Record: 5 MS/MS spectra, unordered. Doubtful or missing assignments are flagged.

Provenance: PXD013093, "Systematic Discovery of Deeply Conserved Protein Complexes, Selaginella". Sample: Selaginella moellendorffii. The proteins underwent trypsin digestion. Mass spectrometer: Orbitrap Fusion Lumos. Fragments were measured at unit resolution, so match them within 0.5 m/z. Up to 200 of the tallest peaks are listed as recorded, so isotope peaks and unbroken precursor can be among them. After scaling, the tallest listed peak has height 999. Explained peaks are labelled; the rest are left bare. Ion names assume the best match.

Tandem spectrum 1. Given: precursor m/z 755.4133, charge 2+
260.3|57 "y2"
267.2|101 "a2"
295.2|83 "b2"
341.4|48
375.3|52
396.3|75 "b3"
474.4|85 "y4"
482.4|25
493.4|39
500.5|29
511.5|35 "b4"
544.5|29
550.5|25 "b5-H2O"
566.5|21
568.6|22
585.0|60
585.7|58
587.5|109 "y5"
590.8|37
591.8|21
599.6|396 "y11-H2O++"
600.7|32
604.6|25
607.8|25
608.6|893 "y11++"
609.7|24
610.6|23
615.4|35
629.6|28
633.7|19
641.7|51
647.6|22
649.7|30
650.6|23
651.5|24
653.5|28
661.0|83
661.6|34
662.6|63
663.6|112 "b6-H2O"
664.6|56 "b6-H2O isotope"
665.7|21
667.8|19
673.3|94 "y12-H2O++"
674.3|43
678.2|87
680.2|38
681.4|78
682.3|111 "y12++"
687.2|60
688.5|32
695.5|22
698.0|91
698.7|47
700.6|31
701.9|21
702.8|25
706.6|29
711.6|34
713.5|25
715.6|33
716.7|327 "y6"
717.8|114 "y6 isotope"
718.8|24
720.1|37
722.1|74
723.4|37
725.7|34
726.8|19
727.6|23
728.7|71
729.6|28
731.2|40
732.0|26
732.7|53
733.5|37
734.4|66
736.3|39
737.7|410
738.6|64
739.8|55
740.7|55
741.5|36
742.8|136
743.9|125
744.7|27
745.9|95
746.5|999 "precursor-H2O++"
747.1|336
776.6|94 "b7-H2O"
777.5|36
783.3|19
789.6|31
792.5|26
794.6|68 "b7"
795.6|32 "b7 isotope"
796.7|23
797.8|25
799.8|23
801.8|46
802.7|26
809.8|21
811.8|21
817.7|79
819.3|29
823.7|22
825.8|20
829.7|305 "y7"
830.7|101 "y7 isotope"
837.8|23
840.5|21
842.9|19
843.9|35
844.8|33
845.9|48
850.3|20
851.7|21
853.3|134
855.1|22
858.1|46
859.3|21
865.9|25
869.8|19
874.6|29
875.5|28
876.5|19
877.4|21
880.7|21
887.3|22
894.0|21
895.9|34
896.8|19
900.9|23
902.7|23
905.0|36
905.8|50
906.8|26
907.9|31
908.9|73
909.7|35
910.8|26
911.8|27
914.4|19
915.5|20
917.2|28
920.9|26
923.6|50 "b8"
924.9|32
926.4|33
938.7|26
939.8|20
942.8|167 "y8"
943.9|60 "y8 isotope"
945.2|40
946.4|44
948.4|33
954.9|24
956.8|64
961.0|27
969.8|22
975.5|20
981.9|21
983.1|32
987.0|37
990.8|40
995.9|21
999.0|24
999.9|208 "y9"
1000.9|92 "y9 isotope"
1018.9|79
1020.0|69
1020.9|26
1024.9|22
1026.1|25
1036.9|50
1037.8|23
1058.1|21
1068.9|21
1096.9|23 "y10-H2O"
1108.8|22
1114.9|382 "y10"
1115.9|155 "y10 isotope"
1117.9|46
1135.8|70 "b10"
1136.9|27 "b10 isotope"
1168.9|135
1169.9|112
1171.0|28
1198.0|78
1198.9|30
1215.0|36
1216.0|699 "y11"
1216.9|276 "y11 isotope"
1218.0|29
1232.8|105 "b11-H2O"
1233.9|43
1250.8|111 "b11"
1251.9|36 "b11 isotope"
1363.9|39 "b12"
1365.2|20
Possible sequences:
- FFTN(deam)GLIEIVDLK: 0.99

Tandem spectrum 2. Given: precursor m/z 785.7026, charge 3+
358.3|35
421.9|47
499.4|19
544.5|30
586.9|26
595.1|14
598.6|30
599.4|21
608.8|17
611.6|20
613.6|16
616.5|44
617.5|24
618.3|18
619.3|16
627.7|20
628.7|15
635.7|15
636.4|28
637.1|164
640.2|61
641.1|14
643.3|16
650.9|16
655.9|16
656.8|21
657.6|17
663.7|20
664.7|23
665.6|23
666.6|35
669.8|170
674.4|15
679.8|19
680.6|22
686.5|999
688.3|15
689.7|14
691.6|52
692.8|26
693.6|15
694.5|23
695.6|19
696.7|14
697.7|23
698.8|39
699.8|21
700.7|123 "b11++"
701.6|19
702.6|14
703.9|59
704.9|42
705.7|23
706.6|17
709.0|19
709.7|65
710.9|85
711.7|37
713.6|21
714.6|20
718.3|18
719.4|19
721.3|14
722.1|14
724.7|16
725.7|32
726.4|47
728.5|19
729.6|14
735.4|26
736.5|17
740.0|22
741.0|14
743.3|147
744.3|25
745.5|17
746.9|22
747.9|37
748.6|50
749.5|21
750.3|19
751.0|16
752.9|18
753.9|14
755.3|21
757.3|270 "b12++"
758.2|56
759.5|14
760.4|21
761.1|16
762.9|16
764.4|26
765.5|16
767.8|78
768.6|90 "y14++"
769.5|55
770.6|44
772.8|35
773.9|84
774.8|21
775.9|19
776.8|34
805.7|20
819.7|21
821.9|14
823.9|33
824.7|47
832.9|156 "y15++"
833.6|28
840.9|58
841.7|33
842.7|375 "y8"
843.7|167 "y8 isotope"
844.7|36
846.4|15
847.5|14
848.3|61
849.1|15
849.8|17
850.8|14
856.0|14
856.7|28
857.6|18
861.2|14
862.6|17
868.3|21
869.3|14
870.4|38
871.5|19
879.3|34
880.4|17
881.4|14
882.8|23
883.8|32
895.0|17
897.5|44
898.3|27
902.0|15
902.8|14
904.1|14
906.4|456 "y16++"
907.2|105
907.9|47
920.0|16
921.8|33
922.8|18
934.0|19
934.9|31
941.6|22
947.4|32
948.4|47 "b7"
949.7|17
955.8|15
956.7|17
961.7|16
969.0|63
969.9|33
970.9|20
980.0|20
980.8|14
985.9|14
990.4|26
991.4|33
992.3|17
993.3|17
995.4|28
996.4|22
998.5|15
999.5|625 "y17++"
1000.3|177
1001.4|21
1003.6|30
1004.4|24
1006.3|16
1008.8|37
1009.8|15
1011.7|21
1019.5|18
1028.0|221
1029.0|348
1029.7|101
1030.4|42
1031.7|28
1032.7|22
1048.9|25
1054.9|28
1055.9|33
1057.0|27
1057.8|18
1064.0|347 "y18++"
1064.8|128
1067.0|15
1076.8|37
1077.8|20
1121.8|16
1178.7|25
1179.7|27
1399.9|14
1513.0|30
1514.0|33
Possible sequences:
- DLEWFQEQ(deam)GHELPEPSLDGK: 0.45
- DLEWFQ(deam)EQGHELPEPSLDGK: 0.25
- none of these: 0.30

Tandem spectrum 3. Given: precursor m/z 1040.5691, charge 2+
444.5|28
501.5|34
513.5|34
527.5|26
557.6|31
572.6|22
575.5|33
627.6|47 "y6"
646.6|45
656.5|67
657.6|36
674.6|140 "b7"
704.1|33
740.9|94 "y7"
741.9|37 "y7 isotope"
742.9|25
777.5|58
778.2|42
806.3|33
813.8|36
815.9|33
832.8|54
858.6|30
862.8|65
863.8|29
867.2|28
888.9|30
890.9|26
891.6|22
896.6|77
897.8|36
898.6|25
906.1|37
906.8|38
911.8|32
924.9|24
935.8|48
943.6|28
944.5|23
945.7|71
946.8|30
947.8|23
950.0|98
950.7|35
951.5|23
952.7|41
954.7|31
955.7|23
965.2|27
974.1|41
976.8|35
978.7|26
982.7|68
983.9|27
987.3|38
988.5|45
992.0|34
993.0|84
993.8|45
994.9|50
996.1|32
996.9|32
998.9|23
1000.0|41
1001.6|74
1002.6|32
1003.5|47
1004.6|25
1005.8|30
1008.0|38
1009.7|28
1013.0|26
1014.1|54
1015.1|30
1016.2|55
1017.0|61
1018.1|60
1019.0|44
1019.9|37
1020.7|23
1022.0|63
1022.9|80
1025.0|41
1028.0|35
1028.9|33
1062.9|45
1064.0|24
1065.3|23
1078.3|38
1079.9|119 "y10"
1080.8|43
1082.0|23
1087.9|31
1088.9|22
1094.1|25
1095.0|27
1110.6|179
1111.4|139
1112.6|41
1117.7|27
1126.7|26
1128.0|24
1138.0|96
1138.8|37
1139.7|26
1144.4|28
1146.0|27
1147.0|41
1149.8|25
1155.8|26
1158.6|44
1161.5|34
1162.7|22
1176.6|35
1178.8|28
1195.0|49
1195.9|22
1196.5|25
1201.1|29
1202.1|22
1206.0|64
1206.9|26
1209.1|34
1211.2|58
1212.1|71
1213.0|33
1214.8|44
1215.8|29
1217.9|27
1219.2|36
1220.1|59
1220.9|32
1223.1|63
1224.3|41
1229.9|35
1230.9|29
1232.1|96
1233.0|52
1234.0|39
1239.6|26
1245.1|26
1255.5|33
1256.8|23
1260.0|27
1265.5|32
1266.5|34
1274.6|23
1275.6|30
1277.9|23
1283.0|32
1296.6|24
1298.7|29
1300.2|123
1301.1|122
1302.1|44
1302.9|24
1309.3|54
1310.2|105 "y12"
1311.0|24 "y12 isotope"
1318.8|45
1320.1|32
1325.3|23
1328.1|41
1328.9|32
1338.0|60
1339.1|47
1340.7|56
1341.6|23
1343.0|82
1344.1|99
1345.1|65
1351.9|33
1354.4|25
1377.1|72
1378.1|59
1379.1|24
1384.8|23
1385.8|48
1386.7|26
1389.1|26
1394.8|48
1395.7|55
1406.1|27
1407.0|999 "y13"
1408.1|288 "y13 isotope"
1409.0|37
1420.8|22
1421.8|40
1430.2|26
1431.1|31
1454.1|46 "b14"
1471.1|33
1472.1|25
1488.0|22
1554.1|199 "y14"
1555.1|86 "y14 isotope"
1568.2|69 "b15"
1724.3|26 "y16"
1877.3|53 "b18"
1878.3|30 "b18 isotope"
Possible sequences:
- GIVSGLFPDDPLELNPVLGK: 0.99

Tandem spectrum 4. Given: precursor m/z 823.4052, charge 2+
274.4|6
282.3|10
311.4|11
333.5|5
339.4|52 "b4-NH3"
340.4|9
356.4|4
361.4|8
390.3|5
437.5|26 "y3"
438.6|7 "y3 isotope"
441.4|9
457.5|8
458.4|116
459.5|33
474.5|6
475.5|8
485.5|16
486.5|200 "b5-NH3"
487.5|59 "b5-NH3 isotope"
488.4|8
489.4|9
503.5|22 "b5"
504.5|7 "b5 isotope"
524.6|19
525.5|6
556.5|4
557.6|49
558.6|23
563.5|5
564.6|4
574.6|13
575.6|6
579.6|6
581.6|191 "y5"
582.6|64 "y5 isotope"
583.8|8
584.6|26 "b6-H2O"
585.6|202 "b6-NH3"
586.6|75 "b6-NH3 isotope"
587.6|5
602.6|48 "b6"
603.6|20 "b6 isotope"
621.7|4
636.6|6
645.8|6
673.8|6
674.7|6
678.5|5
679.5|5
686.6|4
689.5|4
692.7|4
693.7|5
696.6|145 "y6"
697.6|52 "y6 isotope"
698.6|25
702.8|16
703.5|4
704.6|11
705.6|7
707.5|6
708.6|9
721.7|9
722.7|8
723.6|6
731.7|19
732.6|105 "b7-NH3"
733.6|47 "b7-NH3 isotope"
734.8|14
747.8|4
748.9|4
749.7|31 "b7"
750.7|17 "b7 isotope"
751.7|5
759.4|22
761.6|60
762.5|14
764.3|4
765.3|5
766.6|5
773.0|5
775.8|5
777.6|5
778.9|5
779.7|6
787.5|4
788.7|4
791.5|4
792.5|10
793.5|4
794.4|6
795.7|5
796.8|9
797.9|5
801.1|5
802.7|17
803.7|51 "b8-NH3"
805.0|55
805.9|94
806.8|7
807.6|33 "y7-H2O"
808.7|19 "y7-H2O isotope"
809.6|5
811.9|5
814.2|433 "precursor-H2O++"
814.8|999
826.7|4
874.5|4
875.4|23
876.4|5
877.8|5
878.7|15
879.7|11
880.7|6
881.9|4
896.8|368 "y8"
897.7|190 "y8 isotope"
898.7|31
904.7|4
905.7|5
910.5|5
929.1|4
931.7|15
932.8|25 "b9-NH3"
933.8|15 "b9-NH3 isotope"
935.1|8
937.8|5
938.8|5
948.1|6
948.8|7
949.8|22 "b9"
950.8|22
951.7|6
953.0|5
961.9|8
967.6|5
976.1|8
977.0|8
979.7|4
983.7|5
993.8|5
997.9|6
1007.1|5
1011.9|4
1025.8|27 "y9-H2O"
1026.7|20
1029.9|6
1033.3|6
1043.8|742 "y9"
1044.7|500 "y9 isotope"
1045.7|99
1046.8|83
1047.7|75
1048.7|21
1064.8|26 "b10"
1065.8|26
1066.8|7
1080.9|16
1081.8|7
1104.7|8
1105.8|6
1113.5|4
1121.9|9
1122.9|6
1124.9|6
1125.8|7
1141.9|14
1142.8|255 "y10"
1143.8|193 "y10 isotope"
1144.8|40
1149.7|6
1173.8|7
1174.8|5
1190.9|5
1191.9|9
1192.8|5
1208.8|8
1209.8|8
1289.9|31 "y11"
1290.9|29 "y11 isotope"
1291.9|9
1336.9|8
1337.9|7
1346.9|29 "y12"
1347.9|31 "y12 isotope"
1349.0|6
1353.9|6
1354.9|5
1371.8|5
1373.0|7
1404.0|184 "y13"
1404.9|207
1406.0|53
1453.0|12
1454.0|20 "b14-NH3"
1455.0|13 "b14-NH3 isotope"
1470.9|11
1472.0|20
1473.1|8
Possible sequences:
- QIGGFVFAEDGSYVR with an M+1 precursor: 0.99

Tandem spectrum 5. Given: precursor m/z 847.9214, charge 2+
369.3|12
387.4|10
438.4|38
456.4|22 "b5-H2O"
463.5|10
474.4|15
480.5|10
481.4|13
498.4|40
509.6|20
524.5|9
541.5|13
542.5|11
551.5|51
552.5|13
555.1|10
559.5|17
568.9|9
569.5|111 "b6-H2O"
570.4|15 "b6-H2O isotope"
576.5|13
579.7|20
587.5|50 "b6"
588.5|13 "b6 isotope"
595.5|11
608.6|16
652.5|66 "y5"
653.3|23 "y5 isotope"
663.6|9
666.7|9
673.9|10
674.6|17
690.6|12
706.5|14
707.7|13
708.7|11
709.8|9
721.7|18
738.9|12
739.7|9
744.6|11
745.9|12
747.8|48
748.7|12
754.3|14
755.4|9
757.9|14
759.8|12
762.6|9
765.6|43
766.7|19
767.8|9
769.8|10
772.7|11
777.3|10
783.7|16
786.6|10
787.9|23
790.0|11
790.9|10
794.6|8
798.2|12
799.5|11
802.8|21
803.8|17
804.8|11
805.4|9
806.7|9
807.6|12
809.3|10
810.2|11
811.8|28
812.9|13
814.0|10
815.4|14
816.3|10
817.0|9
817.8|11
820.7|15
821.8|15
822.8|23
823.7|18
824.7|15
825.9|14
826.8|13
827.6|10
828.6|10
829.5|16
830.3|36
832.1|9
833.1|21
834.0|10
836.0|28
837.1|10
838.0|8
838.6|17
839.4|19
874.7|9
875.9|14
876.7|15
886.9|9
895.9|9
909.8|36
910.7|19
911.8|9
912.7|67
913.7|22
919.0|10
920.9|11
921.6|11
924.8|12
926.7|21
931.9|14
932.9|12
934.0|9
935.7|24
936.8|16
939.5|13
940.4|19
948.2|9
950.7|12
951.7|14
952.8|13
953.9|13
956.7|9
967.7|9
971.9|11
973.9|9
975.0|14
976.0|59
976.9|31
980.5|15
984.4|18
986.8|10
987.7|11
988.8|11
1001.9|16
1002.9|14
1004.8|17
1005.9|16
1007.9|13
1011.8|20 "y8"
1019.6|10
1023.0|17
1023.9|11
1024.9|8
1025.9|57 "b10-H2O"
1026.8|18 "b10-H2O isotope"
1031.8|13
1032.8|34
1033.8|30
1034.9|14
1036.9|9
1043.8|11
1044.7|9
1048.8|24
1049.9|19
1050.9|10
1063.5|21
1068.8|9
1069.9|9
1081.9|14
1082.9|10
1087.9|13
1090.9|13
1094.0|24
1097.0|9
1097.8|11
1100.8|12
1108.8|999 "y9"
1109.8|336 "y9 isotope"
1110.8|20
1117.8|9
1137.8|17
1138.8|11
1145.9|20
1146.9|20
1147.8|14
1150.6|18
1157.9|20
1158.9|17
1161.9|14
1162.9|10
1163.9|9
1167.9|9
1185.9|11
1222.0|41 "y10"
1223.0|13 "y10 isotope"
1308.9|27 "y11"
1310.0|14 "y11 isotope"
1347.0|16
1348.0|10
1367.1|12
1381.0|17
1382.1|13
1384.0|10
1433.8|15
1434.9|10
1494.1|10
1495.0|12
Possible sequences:
- SLDASIPVFLGW(diox)DSR: 0.85
- none of these: 0.15